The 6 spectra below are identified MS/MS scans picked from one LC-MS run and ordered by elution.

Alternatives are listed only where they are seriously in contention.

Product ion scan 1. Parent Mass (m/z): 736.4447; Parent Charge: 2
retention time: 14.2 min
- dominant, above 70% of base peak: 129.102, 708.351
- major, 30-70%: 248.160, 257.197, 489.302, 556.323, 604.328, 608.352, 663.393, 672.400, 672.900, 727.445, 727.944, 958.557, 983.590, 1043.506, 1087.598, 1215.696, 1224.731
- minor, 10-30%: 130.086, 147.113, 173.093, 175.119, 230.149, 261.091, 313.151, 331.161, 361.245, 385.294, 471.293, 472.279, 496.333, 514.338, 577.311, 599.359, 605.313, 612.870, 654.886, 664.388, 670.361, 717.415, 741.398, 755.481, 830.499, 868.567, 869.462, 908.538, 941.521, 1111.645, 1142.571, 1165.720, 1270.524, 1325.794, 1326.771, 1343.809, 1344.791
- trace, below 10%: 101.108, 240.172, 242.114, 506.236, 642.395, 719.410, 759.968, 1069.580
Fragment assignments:
ion	m/z
y(1) +K	147.113
y(2) +T	248.160
y(3) +L	361.245
y(4) +Q	489.302
y(5) +D	604.328
y(6) +I	717.415
y(7) +L	830.499
y(8) +Q	958.557
y(9) +E	1087.598
y(10) +K	1215.696
y(10)²⁺	608.352
y(11)²⁺ +K	672.400
b(2) +KK	257.197
b(3) +K	385.294
b(4) +E	514.338
b(5) +Q	642.395
b(6) +L	755.481
b(7) +I	868.567
b(8) +D	983.590
b(9) +Q	1111.645
b(9)²⁺	556.323
b(10) +L	1224.731
b(10)²⁺	612.870
b(11)²⁺ +T	663.393
y(1)-H2O	129.102
y(1)-NH3	130.086
y(2)-H2O	230.149
y(4)-H2O	471.293
y(4)-NH3	472.279
y(9)-H2O	1069.580
y(11)-NH3	1326.771
b(2)-NH3	240.172
b(11)-NH3²⁺	654.886
a(1)	101.108
precursor-H2O²⁺	727.445
y(11)²⁺ iso1	672.900
Sequence: KKKEQLIDQLTK
Conf.: 0.99
Could also be: none close
Formula: C65H118N18O20 | Precursor error: -1.4 ppm | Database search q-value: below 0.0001 | Organism: Akkermansia muciniphila

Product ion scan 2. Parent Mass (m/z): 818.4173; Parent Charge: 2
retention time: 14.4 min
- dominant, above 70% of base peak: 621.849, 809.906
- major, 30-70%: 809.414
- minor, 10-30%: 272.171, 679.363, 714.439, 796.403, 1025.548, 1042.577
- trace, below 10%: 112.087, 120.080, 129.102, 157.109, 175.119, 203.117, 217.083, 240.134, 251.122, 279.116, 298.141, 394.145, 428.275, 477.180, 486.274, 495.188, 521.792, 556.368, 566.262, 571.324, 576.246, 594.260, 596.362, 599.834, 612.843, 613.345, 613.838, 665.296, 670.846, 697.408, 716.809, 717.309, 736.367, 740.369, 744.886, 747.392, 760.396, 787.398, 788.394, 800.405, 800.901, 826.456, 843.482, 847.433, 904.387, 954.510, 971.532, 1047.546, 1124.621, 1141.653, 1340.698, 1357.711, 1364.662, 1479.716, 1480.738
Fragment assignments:
ion	m/z
y(1) +R	175.119
y(2) +P	272.171
y(3) +R	428.275
y(4) +K	556.368
y(6) +TG	714.439
y(7) +E	843.482
y(8) +Q	971.532
y(8)²⁺	486.274
y(9) +A	1042.577
y(9)²⁺	521.792
y(10) +V	1141.653
y(10)²⁺	571.324
y(11)²⁺ +T	621.849
y(12) +D	1357.711
y(12)²⁺	679.363
y(13)²⁺ +M	744.886
b(2) +FM	279.116
b(3) +D	394.145
b(4) +T	495.188
b(5) +V	594.260
b(6) +A	665.296
b(12)	1364.662
y(1)-H2O	157.109
y(5)-NH3	596.362
y(6)-NH3	697.408
y(7)-NH3	826.456
y(8)-NH3	954.510
y(9)-NH3	1025.548
y(10)-NH3	1124.621
y(11)-H2O²⁺	612.843
y(11)-NH3²⁺	613.345
y(12)-NH3	1340.698
y(12)-NH3²⁺	670.846
y(13)-NH3²⁺	736.367
b(4)-H2O	477.180
b(5)-H2O	576.246
b(8)-H2O	904.387
a(2)	251.122
a(5)	566.262
precursor-H2O²⁺	809.414
precursor-NH3²⁺	809.906
DT internal	217.083
imm(R-NH3)	112.087
imm(F)	120.080
Sequence: FMDTVAQETGKRPR
Conf.: 0.99
Could also be: none close
Formula: C69H114N22O22S | Precursor error: +0.1 ppm | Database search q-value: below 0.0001 | Organism: Akkermansia muciniphila

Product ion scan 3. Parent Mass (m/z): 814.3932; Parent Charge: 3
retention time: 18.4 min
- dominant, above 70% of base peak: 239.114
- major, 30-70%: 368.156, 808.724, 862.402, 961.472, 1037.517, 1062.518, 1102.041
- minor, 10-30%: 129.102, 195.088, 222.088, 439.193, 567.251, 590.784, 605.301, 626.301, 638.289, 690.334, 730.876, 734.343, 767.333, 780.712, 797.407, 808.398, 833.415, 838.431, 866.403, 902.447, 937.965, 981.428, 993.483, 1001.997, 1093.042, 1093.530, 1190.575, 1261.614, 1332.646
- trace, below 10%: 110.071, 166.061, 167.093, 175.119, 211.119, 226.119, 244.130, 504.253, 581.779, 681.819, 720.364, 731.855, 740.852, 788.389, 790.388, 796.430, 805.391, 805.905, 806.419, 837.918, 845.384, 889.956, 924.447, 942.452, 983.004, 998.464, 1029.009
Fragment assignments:
ion	m/z
y(1) +R	175.119
y(4) +NNT	504.253
y(5) +T	605.301
y(6) +E	734.343
y(7) +Q	862.402
y(8) +V	961.472
y(9) +T	1062.518
y(10) +Q	1190.575
y(11) +A	1261.614
y(12) +A	1332.646
y(13)²⁺ +K	730.876
y(14)²⁺ +D	788.389
y(15)²⁺ +V	837.918
y(16)²⁺ +E	902.447
y(17)²⁺ +A	937.965
y(18)²⁺ +Q	1001.997
y(19)²⁺ +A	1037.517
y(20)²⁺ +E	1102.041
y(21)³⁺ +H	780.712
b(2) +TH	239.114
b(3) +E	368.156
b(4) +A	439.193
b(5) +Q	567.251
b(6) +A	638.289
b(7) +E	767.333
b(8) +V	866.403
b(9) +D	981.428
b(11)²⁺ +KA	590.784
b(12)²⁺ +A	626.301
b(13)²⁺ +Q	690.334
b(14)²⁺ +T	740.852
b(15)²⁺ +V	790.388
y(18)-NH3²⁺	993.483
y(19)-NH3²⁺	1029.009
y(20)-NH3²⁺	1093.530
b(11)-H2O²⁺	581.779
b(13)-NH3²⁺	681.819
b(14)-H2O²⁺	731.855
a(2)	211.119
precursor-H2O³⁺	808.398
precursor-NH3³⁺	808.724
DK internal	244.130
imm(H)	110.071
Sequence: THEAQAEVDKAAQTVQETNNTR
Conf.: 0.99
Could also be: none close
Formula: C98H161N33O40 | Precursor error: -0.0 ppm | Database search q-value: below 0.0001 | Organism: Akkermansia muciniphila

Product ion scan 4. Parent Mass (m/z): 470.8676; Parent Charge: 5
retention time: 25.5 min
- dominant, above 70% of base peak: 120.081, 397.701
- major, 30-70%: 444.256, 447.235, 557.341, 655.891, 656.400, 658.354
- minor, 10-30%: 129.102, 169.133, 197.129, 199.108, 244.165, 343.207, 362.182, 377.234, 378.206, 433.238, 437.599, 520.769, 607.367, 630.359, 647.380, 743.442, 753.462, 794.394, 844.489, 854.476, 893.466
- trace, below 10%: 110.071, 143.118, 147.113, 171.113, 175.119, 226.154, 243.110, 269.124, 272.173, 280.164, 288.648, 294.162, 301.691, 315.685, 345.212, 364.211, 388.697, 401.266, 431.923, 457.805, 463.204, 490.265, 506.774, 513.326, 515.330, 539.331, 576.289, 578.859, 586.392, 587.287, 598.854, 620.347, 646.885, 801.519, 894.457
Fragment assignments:
ion	m/z
y(1) +K	147.113
y(2) +P	244.165
y(3) +T	345.212
y(5) +LK	586.392
y(7) +SK	801.519
y(7)²⁺	401.266
y(8)²⁺ +I	457.805
y(10)²⁺ +NQ	578.859
y(11)²⁺ +G	607.367
y(12)²⁺ +P	655.891
y(12)³⁺	437.599
b(4)	463.204
b(5) +L	576.289
b(5)²⁺	288.648
b(6)²⁺ +F	362.182
b(7) +A	794.394
b(7)²⁺	397.701
b(8) +V	893.466
b(8)²⁺	447.235
b(9)²⁺ +F	520.769
y(1)-H2O	129.102
y(2)-H2O	226.154
y(9)-NH3²⁺	513.326
y(11)-NH3²⁺	598.854
y(12)-H2O²⁺	646.885
y(12)-NH3²⁺	647.380
b(7)-H2O²⁺	388.697
AV-CO internal	143.118
AV internal	171.113
TP internal	199.108
NQ internal	243.110
PGN internal	269.124
imm(H)	110.071
imm(F)	120.081
Sequence: HTSHLFAVFPGNQISKLKTPK
Conf.: 0.99
Could also be: none close
Formula: C109H172N30O28 | Precursor error: +2.5 ppm | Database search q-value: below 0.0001 | Organism: Akkermansia muciniphila
Another precursor seems to contribute: VKDFPAPVLTAPR (3+), giving y(1) 175.119, y(2) 272.173, y(3) 343.207, y(4) 444.256, b(4) 490.265, y(5) 557.341, b(6) 658.354, y(7) 753.462, b(8) 854.476

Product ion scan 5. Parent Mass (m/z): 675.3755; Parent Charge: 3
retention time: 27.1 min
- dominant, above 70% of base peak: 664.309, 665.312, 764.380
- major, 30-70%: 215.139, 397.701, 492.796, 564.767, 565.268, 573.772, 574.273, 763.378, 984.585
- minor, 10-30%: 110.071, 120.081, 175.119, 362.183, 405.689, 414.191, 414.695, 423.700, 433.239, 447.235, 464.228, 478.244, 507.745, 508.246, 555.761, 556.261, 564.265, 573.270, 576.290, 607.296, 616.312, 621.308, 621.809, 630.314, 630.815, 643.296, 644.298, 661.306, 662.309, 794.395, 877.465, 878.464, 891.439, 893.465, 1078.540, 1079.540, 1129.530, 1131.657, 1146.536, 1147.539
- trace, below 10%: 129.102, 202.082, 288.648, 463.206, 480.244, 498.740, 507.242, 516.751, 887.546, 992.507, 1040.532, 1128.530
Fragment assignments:
ion	m/z
y(9)	984.585
y(9)²⁺	492.796
y(10) +F	1131.657
b(4)	463.206
b(5) +L	576.290
b(5)²⁺	288.648
b(6)²⁺ +F	362.183
b(7) +A	794.395
b(7)²⁺	397.701
b(8) +V	893.465
b(8)²⁺	447.235
b(9) +F	1040.532
y(1)-H2O	129.102
imm(H)	110.071
imm(F)	120.081
Sequence: HTSHLFAVFPGNQISKLK
Conf.: 0.90
Could also be: none close
Formula: C94H146N26O24 | Precursor error: +2.1 ppm | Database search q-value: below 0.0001 | Organism: Akkermansia muciniphila
Another precursor seems to contribute: EIGHSHPSVSNIVGEMTAR (3+), giving y(1) 175.119, y(4) 478.244, b(6) 661.306, y(6) 664.309, y(7) 763.378

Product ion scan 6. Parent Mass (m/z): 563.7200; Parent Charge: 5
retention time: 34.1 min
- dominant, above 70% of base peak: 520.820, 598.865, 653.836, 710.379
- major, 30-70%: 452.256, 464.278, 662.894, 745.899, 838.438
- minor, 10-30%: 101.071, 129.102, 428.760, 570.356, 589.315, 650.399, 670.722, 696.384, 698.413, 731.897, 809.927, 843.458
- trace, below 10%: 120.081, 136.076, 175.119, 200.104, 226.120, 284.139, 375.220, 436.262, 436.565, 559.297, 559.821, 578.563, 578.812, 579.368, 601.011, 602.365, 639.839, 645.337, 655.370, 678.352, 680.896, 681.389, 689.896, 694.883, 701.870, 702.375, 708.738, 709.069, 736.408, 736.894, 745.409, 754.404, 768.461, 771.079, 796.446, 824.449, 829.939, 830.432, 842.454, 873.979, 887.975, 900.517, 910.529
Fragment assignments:
ion	m/z
y(1) +R	175.119
y(8)²⁺	428.760
y(9)²⁺ +A	464.278
y(10)²⁺ +L	520.820
y(11)²⁺ +V	570.356
y(12)²⁺ +G	598.865
y(13)²⁺ +Q	662.894
y(14)²⁺ +A	698.413
b(10)²⁺	589.315
b(11)²⁺ +E	653.836
b(12)²⁺ +L	710.379
b(13)²⁺ +A	745.899
b(14)²⁺ +Q	809.927
b(15)²⁺ +G	838.438
b(15)³⁺	559.297
b(16)²⁺ +V	887.975
y(9)-NH3	910.529
y(14)-NH3²⁺	689.896
b(12)-NH3²⁺	701.870
b(13)-H2O²⁺	736.894
AQ internal	200.104
imm(Q)	101.071
imm(F)	120.081
b(12)-NH3²⁺ iso1	702.375
Sequence: FARPHRPSVEELAQGVLAGNRALLGR
Conf.: 0.90
Could also be: none close
Formula: C123H204N42O34 | Precursor error: +3.9 ppm | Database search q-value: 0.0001 | Organism: Akkermansia muciniphila

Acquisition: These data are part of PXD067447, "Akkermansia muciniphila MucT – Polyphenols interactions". Origin (species): Akkermansia muciniphila ATCC BAA-835. Recorded for this sample: strain: MucT (ATCC BAA-835); material: cells; medium: basal medium; treatment: vehicle control; time: 12 h. Enzymatic digestion was performed using trypsin. Spectra from Orbitrap Exploris 480, fragmentation method HCD.